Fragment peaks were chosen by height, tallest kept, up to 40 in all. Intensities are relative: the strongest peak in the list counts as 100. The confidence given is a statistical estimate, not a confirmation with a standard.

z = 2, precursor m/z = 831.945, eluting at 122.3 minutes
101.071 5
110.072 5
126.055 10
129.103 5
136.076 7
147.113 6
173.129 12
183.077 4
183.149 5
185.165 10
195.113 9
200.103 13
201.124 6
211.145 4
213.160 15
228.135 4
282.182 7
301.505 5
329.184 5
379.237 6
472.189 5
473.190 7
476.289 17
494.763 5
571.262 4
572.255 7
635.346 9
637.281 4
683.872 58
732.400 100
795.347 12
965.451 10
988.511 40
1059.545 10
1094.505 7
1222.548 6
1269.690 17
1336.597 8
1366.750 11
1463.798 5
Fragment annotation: 147.113 [y1 +K] | 988.511 [y9] | 494.763 [y9++] | 1059.545 [y10 +A] | 1269.690 [y12 +PL] | 635.346 [y12++] | 1366.750 [y13 +P] | 683.872 [y13++] | 1463.798 [y14 +P] | 732.400 [y14++] | 200.103 [b2 +AQ] | 129.103 [y1-H2O] | 183.077 [b2-NH3] | 183.149 [PL-CO internal] | 195.113 [PP internal] | 211.145 [PL internal] | 282.182 [PLA internal] | 379.237 [PPLA internal] | 476.289 [PPPLA internal] | 101.071 [imm(Q)]
Best match: AQPPPLAPPTTWTTGK - 90%
Molecular formula: C77H119N19O22 | Calculated mass: 1661.8777 Da | Explained intensity: 70% | Backbone bonds with an ion: 6 of 15 | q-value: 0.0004 | Order taken from the database: A1-Q2, P5-L6, P8-G15

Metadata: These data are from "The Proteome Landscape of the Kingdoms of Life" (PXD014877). Proteins were subjected to digestion with trypsin. For these measurements the instrument was Q Exactive and fragmentation was done by HCD.